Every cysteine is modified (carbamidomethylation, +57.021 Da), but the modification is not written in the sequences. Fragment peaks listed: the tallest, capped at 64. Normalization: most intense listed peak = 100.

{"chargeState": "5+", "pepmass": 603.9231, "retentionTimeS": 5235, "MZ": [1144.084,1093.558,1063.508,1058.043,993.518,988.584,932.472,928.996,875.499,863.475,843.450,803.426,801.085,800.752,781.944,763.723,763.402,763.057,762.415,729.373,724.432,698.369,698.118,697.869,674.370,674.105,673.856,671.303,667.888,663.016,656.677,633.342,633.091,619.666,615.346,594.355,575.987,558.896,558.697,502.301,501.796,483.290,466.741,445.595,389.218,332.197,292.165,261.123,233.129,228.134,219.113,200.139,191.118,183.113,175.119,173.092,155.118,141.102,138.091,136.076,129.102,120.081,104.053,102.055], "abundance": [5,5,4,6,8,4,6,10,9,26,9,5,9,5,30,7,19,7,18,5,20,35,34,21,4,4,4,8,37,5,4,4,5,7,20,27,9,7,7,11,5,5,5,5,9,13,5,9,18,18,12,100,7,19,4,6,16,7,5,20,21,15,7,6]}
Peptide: NLPYKITAEEMYDIFGKYGPIRQIR (prob. 0.99)
Mods: none
Elemental formula: C139H215N35O38S
Error: +3.4 ppm
Intensity explained: 58%
Protein: Splicing factor 3B subunit 6 (SF3B6, Q9Y3B4)
Precursor neutral mass: 3014.579 Da
Peak assignments: immonium E 102.055 | immonium M 104.053 | immonium F 120.081 | immonium Y 136.076 | TA internal 173.092 | y1 175.119 | a2 200.139 | b2 228.134 | PY-CO internal 233.129 | PY internal 261.123 | YK internal 292.165 | PYK internal 389.218 | y11^3+ 445.595 | y12^3+ 483.290 | y8^2+ 501.796 | LPYK internal 502.301 | y14^3+ 575.987 | y10^2+ 594.355 | y15^3+ 619.666 | y11^2+ 667.888 | y12^2+ 724.432 | y18^3+ 729.373 | y19^3+ 763.057 | y13^2+ 781.944 | y20^3+ 800.752 | y20^3+ iso1 801.085 | y21^3+ 843.450 | y14^2+ 863.475 | y15^2+ 928.996 | y16^2+ 993.518 | y17^2+ 1058.043 | y18^2+ 1093.558 | y19^2+ 1144.084

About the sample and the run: Sample: Homo sapiens. Sample conditions: extract: whole proteome; method: triplex SILAC (light/medium/heavy), basic reversed-phase fractionation, Q Exactive; silac mix: light DMSO, medium lenalidomide 1 uM, heavy lenalidomide 10 uM; fraction: 08. The proteins were cleaved with trypsin. MS2 fragmentation method: HCD.